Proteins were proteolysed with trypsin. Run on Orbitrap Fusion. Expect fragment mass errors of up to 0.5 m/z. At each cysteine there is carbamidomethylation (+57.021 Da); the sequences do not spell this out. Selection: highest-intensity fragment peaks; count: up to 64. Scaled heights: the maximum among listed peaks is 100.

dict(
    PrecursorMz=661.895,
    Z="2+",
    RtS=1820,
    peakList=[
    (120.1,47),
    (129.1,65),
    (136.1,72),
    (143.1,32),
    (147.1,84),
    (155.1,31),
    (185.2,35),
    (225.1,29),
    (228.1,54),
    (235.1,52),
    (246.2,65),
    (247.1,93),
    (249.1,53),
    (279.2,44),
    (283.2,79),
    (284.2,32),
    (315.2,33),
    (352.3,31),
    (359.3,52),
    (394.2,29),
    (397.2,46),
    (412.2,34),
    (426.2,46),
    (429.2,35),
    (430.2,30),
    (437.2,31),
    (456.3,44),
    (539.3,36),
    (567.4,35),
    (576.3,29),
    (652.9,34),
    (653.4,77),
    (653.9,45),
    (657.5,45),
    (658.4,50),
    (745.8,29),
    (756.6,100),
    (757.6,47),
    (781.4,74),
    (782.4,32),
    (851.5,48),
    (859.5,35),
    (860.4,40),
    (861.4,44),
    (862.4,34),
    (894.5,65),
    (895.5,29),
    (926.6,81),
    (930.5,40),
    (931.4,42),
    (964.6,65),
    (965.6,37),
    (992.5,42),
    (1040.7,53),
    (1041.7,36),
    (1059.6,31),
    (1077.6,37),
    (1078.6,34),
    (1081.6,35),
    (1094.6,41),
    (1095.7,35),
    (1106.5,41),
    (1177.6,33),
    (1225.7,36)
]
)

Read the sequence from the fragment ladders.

Charge 2+ and m/z 661.895 put the neutral mass of the precursor at 1321.775 Da.

The y-ion series, read from the C-terminus, with a start of 19.018 (water plus a proton):
y1 147.1: +128.1 = K/Q
y2 246.2: +99.1 = V
y3 359.3: +113.1 = L/I
y 657.5: +298.2 = a gap (residues unknown)
y 756.6: +99.1 = V
y 926.6: +170.0 = possibly A + V, or G + L/I
y 1040.7: +114.1 = N
y 1225.7: +185.0 = possibly A + N, or G + K/Q
Gap from the last y ion to MH+: 97.1 = P

b ladder (N-terminus first), start = proton (1.007):
b2 155.1: +154.1 = possibly G + P
b3 283.2: +128.1 = K/Q
b4 397.2: +114.0 = N
b6 567.4: +170.2 = possibly A + V, or G + L/I
b 851.5: +284.1 = possibly F + H, or H + M(+15.99), or K/Q + R
b 964.6: +113.1 = L/I
b 1077.6: +113.0 = L/I
Delta (MH+ - H2O - last b): 227.2 = possibly A + R, or K/Q + V, or L/I + N

From b 155.1, y 1225.7 and the neutral mass: 57.0 = G
From b 851.5, y 657.5 and the neutral mass: 185.2 = possibly A + N, or G + K/Q

From these steps alone: PG(K/Q)N(170.2 Da)V(185.2 Da)LLV(K/Q). Leu and Ile weigh the same, so both are written L.

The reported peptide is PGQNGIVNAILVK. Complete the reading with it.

170.2 Da is GI, whose residues add up to 170.106.
185.2 Da is NA, whose residues add up to 185.080.
Calculated mass 1321.772 Da; observed 1321.775 Da.

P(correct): 0.99
Peak labels: y7 (756.6); y1 (147.1); y9 (926.6); b3 (283.2); y2 (246.2); b10 (964.6); y1-H2O (129.1); y10 (1040.7); y3 (359.3); b9 (851.5); y7 iso1 (757.6); b4 (397.2); y6 (657.5); b10 iso1 (965.6); b11 (1077.6); y10 iso1 (1041.7); y12 (1225.7); b6 (567.4); precursor-H2O^2+ (652.9); b11-H2O (1059.6); b5-NH3 (437.2); b2 (155.1)